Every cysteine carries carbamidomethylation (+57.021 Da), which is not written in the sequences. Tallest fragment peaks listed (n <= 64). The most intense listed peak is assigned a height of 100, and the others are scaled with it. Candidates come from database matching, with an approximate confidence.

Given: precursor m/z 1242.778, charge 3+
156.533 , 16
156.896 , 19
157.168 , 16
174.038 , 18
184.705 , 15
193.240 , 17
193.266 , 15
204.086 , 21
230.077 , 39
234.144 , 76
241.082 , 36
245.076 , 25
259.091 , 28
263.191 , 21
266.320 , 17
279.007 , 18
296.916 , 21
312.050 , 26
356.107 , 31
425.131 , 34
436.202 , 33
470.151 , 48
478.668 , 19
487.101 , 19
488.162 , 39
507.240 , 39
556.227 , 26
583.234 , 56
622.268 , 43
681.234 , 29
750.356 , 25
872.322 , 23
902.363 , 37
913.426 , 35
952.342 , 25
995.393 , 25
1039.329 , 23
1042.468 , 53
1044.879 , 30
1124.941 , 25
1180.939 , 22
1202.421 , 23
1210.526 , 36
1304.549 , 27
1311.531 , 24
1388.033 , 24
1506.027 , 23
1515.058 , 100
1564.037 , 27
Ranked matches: not identified

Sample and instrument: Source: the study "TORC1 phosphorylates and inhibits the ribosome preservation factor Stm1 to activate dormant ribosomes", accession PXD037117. Species listed for the study: Saccharomyces cerevisiae and Homo sapiens. Sample conditions: extract: phosphopeptides (Fe(III)-IMAC enrichment). MS/MS acquired on Orbitrap Fusion Lumos.